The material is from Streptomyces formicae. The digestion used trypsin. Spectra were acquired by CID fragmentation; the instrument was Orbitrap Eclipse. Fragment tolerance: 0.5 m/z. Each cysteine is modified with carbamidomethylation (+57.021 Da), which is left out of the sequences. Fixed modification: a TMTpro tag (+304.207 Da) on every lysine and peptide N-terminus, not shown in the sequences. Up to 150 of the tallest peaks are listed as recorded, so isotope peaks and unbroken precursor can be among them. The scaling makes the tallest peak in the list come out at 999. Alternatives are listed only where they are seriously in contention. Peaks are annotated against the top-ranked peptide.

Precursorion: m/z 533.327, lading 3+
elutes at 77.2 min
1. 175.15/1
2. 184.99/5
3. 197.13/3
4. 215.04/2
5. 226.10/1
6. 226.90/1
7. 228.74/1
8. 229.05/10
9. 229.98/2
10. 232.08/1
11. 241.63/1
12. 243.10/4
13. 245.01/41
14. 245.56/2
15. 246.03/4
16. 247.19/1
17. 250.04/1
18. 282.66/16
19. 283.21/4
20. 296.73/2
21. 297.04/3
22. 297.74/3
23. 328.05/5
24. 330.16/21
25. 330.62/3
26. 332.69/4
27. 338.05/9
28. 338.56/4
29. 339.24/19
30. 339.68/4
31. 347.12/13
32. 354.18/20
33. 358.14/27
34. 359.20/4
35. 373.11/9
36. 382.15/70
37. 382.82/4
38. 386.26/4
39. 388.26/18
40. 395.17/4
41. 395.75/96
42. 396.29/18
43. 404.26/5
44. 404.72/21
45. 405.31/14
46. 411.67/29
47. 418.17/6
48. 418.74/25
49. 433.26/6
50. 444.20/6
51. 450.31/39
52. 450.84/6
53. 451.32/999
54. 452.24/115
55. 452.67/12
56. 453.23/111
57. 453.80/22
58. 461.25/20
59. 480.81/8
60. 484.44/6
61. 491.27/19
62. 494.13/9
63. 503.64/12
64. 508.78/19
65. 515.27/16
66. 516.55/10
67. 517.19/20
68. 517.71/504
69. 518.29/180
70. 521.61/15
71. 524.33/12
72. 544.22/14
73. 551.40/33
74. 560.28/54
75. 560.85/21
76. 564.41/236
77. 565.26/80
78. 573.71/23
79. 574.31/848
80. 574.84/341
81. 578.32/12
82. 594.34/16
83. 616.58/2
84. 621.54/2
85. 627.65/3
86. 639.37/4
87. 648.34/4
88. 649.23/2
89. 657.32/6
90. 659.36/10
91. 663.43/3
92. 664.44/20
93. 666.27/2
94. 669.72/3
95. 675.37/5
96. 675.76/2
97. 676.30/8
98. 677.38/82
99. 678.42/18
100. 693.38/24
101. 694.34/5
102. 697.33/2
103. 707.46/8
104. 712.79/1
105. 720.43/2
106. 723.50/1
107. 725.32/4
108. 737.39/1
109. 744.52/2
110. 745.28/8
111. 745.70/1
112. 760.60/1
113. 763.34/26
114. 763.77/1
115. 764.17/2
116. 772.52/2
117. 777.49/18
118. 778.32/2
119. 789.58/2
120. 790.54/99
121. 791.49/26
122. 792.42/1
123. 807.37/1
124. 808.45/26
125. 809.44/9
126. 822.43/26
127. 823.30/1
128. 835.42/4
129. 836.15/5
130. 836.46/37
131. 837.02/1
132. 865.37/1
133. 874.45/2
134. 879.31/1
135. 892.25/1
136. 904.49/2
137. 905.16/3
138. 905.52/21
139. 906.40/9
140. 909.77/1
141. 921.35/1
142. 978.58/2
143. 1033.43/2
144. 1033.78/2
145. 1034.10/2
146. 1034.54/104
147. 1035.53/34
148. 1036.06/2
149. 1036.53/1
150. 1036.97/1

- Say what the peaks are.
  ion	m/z
y1 +K	451.32
y2 +I	564.41
y3 +E	693.38
y4 +D	808.45
y4++	404.72
b4	677.38
b5 +L	790.54
b6 +D	905.52
b7 +E	1034.54
b7++	517.71
b8++ +I	574.31
b3-H2O	560.28
b4-H2O++	330.16
b5++ or y4-H2O++	395.75
y1 isotope	452.24
y2 isotope	565.26
b4 isotope	678.42
y3 isotope	694.34
b5 isotope	791.49
y4 isotope	809.44
b6 isotope	906.40
b7 isotope	1035.53

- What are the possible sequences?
  1) SVSVLDEIK, 99%